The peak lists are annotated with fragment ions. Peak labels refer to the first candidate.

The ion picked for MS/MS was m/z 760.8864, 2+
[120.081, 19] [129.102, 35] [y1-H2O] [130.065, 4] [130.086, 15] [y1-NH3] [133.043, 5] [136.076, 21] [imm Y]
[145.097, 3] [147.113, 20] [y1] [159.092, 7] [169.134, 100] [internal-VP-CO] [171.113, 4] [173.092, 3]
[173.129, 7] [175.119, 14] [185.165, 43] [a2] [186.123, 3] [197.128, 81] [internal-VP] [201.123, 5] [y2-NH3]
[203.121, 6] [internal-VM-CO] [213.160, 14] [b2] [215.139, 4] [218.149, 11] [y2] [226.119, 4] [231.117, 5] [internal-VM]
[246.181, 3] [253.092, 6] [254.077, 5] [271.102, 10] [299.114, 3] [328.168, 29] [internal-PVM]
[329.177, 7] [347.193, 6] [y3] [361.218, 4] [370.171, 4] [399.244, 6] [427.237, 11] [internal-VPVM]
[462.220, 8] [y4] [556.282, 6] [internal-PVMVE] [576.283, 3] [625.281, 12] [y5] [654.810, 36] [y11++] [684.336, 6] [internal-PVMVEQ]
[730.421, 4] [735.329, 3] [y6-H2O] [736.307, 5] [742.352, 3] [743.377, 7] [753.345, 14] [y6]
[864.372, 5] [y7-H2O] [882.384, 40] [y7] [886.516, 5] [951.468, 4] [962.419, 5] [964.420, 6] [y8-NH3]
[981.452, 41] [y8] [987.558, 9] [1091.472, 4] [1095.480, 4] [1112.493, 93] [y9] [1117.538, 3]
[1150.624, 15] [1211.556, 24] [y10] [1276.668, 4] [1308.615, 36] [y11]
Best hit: LVPVMVEQYDEAK, probability 0.99
PTMs: none
Backbone bonds with an ion: 11 of 12
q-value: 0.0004
Neutral mass: 1519.758 Da
Termini: one end was not made by the enzyme

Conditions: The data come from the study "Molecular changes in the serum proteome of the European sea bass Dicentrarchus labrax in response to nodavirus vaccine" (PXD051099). Sample from Dicentrarchus labrax. Conditions of this sample: material: blood serum. Digestion protease: trypsin. Mass spectrometer: Orbitrap Exploris 480.